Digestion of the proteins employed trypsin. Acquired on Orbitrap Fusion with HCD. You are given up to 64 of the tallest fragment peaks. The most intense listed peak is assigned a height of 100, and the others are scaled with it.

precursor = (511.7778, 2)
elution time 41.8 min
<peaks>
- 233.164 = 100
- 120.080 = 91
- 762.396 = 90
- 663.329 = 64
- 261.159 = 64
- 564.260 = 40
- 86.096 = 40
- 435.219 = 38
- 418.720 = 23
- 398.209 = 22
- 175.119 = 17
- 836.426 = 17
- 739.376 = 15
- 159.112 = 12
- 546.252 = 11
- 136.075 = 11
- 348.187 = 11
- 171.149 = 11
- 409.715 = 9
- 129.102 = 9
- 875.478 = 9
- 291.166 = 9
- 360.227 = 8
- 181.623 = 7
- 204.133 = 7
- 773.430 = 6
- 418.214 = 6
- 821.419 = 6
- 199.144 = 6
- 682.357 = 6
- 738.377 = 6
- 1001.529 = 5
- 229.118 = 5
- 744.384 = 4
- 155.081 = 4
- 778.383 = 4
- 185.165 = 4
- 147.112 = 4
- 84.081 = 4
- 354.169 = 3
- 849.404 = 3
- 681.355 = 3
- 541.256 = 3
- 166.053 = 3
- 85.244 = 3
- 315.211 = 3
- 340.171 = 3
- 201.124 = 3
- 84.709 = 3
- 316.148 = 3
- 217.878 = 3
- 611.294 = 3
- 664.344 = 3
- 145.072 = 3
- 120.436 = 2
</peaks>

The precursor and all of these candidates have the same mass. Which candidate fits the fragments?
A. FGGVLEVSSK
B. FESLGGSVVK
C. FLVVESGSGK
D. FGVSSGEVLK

Chosen: C (FLVVESGSGK). Matched ions (b and y): 2 for A, 2 for B, 11 for C and 2 for D.

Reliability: confident
Marked peaks: K-NH3 immonium at 84.081; L/I immonium at 86.096; F immonium at 120.080; y1-H2O at 129.102; y1 at 147.112; int. VV-CO at 171.149; int. VV at 199.144; int. VE-CO at 201.124; y2 at 204.133; int. VE at 229.118; a2 at 233.164; b2 at 261.159; y3 at 291.166; int. VES at 316.148; y4 at 348.187; b3 at 360.227; y5 at 435.219; y6-H2O at 546.252; y6 at 564.260; y7 at 663.329; y8-H2O at 744.384; y8 at 762.396; y9 at 875.478